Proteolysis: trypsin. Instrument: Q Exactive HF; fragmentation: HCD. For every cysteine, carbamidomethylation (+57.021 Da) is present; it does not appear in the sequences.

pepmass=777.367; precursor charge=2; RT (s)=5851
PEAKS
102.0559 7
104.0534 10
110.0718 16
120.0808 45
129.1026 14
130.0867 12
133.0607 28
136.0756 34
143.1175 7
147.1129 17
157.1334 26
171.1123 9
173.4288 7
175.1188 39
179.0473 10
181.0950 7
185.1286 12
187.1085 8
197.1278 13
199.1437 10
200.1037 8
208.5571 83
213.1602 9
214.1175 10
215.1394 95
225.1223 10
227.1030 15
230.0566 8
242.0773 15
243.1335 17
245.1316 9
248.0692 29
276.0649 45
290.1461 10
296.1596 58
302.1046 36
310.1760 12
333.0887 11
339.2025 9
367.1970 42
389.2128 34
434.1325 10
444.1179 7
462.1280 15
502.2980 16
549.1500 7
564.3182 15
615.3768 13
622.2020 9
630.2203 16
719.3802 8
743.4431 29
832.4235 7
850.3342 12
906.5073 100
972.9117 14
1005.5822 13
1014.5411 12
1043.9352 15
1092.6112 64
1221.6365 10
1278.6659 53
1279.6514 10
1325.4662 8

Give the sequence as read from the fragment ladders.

From precursor m/z 777.367 and charge 2+, the neutral mass comes to 1552.719 Da.

y-ion ladder, read starting at the C-terminus, from H2O plus a proton (19.018):
y1 175.1188: +156.1010 = R
y2 290.1461: +115.0273 = D
y3 389.2128: +99.0667 = V
y4 502.2980: +113.0852 = L/I
y5 615.3768: +113.0788 = L/I
y6 743.4431: +128.0663 = Q
y7 906.5073: +163.0642 = Y
y8 1005.5822: +99.0749 = V
y9 1092.6112: +87.0290 = S
y10 1221.6365: +129.0253 = E
y11 1278.6659: +57.0294 = G
Mass difference, last y ion to MH+: 275.06 = a gap that fits C(+57.02) + D (order open)

b ions in order from the N-terminus, measured from a proton (1.007):
b2 276.0649: +275.0576 = a gap that fits C(+57.02) + D (order open)
b3 333.0887: +57.0238 = G
b4 462.1280: +129.0393 = E

Combined: (275.0576 Da)GESVYQLLVDR. These steps give only the mass of each gap. L stands for leucine or isoleucine, which have the same mass.

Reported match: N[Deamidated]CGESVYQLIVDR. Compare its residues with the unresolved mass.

The gap of 275.0576 is N[Deamidated]C[Carbamidomethyl], calculated 275.058.
Total: 1552.719 Da calculated, 1552.719 Da from the precursor.

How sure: 0.99
Marked peaks: 102.06: immonium E, 136.08: immonium Y, 175.12: y1, 248.07: a2, 276.06: b2, 290.15: y2, 333.09: b3, 389.21: y3, 434.13: a4, 444.12: b4-H2O, 462.13: b4, 502.30: y4, 615.38: y5, 630.22: b6-H2O, 743.44: y6, 906.51: y7, 1005.58: y8, 1092.61: y9, 1221.64: y10, 1278.67: y11